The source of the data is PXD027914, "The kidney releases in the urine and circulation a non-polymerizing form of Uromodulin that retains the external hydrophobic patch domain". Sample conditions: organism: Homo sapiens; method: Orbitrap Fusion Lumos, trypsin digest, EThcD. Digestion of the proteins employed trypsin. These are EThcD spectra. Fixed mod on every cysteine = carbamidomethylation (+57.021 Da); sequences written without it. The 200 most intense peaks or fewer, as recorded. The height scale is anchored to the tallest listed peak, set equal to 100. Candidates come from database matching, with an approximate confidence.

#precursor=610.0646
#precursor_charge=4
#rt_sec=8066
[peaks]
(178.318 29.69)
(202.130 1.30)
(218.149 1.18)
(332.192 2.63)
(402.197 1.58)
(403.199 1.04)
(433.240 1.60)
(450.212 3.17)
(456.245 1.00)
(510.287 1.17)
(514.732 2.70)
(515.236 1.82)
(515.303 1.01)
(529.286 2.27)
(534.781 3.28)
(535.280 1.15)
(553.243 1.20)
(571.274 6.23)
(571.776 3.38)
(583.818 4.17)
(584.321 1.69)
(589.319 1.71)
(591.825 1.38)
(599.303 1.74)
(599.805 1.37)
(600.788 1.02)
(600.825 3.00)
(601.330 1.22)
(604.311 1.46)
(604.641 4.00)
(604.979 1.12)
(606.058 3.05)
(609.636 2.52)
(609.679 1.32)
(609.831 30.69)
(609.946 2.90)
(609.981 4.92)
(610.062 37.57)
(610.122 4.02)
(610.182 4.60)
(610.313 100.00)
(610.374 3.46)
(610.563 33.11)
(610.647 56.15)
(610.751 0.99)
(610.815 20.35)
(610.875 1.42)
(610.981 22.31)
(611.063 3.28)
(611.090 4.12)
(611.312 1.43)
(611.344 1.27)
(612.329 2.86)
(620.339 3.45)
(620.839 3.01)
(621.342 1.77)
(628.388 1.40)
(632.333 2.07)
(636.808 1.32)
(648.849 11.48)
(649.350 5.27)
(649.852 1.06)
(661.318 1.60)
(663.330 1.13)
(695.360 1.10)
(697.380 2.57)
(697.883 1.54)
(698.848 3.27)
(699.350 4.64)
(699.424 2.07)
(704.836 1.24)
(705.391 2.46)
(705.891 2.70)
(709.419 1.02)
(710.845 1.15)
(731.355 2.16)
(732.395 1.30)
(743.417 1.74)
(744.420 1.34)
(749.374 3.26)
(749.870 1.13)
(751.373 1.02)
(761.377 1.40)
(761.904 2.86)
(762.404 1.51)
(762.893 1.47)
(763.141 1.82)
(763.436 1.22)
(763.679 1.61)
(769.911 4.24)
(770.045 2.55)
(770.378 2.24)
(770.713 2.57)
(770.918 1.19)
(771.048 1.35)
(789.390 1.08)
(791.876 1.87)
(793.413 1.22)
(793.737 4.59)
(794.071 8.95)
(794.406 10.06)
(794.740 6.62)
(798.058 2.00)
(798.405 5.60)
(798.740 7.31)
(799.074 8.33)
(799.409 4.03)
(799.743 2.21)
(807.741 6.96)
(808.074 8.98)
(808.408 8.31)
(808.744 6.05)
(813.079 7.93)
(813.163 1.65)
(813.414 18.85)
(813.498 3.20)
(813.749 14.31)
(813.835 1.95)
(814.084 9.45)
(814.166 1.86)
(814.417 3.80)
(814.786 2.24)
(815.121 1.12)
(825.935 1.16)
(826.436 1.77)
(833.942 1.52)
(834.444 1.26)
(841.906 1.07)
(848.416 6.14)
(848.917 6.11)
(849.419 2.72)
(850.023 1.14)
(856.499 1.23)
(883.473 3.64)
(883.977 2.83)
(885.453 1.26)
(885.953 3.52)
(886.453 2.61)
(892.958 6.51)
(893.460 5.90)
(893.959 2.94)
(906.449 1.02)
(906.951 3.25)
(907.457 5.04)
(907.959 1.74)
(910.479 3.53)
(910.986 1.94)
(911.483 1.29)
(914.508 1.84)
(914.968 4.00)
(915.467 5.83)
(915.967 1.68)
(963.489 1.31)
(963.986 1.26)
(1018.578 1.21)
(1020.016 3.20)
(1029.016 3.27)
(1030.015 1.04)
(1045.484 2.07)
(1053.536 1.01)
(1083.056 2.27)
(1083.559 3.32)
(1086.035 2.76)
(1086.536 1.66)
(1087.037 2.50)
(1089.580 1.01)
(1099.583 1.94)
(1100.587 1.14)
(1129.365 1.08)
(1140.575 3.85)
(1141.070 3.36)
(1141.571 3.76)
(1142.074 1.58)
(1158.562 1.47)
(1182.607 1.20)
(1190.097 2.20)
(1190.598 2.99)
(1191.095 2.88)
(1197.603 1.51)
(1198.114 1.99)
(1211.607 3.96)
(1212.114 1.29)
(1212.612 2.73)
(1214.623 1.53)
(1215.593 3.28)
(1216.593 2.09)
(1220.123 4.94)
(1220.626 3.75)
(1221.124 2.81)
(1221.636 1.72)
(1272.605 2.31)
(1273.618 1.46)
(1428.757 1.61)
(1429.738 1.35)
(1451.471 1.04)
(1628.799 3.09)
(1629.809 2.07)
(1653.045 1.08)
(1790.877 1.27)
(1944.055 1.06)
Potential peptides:
* IHNFCVQELGGFYLDIIKDR 99%
Monoisotopic mass: 2436.2260 Da | Order taken from the database: I17-K18
Peak assignments:
591.825,y9++
620.339,y10++
648.849,y11++
705.391,y12++
769.911,y13++
833.942,y14++
883.473,y15++
589.319,y15+++
963.489,y16++
515.303,z4+
628.388,z5+
743.417,z6+
856.499,z7+
510.287,z8++
583.818,z9++
612.329,z10++
697.380,z12++
761.904,z13++
825.935,z14++
1029.016,z17++
1086.035,z18++
770.045,z19+++
450.212,b7++
514.732,b8++
571.274,b9++
529.286,c4+
1045.484,c8+
1158.562,c9+
1272.605,c11+
636.808,c11++
791.876,c13++
848.416,c14++
1083.056,c18++
1140.575,c19++
744.420,z6+H+
610.062,prec++++
813.079,prec+++
515.236,b8++ isotope
571.776,b9++ isotope
584.321,z9++ isotope
610.313,prec++++ isotope
610.563,prec++++ 2nd isotope
610.815,prec++++ 3rd isotope
620.839,y10++ isotope
621.342,y10++ 2nd isotope
649.350,y11++ isotope
649.852,y11++ 2nd isotope
697.883,z12++ isotope
705.891,y12++ isotope
762.404,z13++ isotope
770.378,z19+++ isotope
770.713,z19+++ 2nd isotope
771.048,z19+++ 3rd isotope
813.414,prec+++ isotope
813.749,prec+++ 2nd isotope
814.084,prec+++ 3rd isotope
826.436,z14++ isotope
834.444,y14++ isotope
848.917,c14++ isotope
849.419,c14++ 2nd isotope
883.977,y15++ isotope
963.986,y16++ isotope
1083.559,c18++ isotope
1086.536,z18++ isotope
1087.037,z18++ 2nd isotope
1141.070,c19++ isotope
1141.571,c19++ 2nd isotope
1142.074,c19++ 3rd isotope
1273.618,c11+ isotope